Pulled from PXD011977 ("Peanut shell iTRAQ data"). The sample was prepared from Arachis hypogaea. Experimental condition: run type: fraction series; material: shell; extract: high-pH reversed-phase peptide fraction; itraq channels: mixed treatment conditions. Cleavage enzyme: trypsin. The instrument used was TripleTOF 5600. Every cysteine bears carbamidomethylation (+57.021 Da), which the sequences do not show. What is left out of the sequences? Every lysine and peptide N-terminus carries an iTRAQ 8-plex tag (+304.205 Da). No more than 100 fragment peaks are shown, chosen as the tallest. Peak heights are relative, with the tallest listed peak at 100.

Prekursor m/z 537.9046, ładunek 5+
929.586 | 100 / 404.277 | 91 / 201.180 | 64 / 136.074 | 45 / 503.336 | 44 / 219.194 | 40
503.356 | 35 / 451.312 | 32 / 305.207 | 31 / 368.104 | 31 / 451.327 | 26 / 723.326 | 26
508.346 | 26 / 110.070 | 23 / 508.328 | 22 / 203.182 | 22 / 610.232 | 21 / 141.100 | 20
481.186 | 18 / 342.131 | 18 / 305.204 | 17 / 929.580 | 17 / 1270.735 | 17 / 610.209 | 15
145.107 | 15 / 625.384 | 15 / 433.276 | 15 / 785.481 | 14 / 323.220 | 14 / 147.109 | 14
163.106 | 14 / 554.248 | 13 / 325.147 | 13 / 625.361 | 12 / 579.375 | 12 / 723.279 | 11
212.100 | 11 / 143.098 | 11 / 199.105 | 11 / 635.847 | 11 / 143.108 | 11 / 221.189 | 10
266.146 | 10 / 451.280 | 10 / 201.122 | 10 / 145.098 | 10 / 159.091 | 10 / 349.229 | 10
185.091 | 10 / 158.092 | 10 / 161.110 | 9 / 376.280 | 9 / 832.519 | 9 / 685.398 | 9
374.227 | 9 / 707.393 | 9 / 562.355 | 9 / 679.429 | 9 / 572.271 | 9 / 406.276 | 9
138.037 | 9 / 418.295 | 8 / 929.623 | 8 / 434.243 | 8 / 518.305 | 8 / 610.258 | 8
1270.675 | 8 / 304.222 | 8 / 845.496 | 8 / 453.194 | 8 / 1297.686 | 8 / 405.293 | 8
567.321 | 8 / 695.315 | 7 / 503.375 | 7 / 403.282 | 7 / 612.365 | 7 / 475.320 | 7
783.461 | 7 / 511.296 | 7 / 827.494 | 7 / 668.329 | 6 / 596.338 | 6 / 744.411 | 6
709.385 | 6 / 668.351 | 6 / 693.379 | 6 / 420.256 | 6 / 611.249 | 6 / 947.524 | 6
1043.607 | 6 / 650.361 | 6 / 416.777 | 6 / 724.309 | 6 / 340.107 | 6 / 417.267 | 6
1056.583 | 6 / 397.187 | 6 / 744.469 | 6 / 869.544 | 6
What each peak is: 832.519 = y4+; 416.777 = y4++; 929.580 = y5+; 635.847 = y8++; 693.379 = y9++; 404.277 = b1+; 503.356 = b2+; 744.469 = b5+; 845.496 = b6+; 158.092 = y1-NH3+; 827.494 = b6-H2O+; 1056.583 = b9-H2O+; 376.280 = a1+
Putative peptide: VVPSGTAASLLDPEDPPQKR (90%)
Mods: only the fixed ones
Chemical formula: C104[13C]14H197N31[15N]2O37
Bonds covered: 8 of 19